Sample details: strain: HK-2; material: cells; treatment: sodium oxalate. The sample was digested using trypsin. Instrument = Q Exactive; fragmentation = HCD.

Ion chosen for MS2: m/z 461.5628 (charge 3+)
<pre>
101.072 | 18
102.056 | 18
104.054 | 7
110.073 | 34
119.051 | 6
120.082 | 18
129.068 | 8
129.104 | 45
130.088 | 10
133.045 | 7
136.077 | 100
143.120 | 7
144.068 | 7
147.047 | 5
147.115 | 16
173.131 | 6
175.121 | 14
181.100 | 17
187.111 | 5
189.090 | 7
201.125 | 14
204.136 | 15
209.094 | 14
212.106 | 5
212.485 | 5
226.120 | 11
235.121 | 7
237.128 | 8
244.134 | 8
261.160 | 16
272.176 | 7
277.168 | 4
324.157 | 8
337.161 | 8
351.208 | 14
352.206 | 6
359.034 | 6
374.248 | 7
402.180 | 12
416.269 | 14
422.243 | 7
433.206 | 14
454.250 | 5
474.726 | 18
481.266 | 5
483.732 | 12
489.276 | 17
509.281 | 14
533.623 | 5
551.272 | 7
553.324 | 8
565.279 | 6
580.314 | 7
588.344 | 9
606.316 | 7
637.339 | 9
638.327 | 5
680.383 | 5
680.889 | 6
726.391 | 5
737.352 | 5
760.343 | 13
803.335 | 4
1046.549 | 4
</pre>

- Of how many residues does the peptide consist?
  Peptide length = 13 residues.

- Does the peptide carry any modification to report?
  Yes. Mods: carbamidomethylation on C5.

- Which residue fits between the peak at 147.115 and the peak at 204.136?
  The gap comes to 57.021. The residue that fits is glycine (G), residue mass 57.021.

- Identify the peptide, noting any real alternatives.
  YTHIC[Carbamidomethyl]AGASAFGK
Match confidence: confident

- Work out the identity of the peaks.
  - 136.077: imm. Y
- 129.104: y1-H2O
- 110.073: imm. H
- 120.082: imm. F
- 147.115: y1
- 204.136: y2
- 509.281: y5
- 351.208: y3
- 402.180: b3
- 130.088: y1-NH3
- 637.339: y7
- 237.128: a2
- 551.272: y11-NH3++
- 580.314: y6
- 133.045: imm. C(cam)
- 422.243: y4
- 187.111: y2-NH3